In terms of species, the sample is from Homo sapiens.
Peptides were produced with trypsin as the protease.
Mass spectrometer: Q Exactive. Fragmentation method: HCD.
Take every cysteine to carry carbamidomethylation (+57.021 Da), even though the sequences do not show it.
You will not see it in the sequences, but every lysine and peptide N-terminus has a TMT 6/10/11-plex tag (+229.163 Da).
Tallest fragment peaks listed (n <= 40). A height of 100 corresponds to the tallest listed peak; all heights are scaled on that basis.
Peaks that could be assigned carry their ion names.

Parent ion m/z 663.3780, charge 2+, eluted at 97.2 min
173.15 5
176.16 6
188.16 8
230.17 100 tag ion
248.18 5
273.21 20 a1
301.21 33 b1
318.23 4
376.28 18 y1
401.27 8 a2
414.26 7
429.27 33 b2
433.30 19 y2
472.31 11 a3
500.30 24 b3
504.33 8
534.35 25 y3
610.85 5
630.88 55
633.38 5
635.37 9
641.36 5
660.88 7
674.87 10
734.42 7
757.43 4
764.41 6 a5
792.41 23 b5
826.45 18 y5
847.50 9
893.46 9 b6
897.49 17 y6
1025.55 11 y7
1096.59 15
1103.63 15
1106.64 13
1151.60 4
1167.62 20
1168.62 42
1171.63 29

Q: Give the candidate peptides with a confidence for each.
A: AQAYQ[Deamidated]TGK, 98%

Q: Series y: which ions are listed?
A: y1, y2, y3, y5, y6 and y7.